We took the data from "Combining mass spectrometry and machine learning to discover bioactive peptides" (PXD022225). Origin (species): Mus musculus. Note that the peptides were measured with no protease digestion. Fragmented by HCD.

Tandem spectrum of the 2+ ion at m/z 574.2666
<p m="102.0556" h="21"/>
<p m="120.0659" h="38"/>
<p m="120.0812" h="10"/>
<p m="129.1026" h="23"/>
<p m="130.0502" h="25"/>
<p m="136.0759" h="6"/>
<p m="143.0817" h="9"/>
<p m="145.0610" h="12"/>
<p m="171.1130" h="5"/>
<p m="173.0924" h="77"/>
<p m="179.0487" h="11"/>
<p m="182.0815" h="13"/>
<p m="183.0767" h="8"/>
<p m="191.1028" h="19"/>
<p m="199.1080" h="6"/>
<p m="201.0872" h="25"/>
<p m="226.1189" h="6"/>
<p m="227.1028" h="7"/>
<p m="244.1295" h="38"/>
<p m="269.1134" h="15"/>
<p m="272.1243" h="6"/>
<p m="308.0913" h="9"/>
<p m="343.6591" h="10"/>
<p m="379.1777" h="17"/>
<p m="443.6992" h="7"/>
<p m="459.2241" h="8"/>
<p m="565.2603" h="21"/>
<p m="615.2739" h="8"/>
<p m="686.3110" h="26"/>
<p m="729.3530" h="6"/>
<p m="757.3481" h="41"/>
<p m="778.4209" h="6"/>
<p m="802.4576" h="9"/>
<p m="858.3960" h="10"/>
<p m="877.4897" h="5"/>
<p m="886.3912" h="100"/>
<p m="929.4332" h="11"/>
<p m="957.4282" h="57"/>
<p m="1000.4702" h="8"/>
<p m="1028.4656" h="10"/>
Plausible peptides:
#1 [Acetyl]-SAEREAAEAAT, almost certain
Mods: acetylation on the N-terminus
Chemical formula: C45H74N14O21
Calculated monoisotopic mass: 1146.5153 Da
Mass error: +2.9 ppm
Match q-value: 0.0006
Protein: Synaptic vesicle membrane protein VAT-1 homolog (Vat1, Q62465)
Position in protein: 2-12
Taxon: Mus musculus
Explained peaks:
a1: 102.0556
y1: 120.0659
b1: 130.0502
internal AA: 143.0817
a2: 173.0924
b2-H2O: 183.0767
y2: 191.1028
b2: 201.0872
y3-H2O: 244.1295
internal EAA: 272.1243
b6 2+: 343.6591
b7 2+: 379.1777
b8 2+: 443.6992
parent-H2O 2+: 565.2603
b5: 615.2739
b6: 686.3110
a7: 729.3530
b7: 757.3481
a8: 858.3960
b8: 886.3912
y9-H2O: 929.4332
b9: 957.4282
y10-H2O: 1000.4702
b10: 1028.4656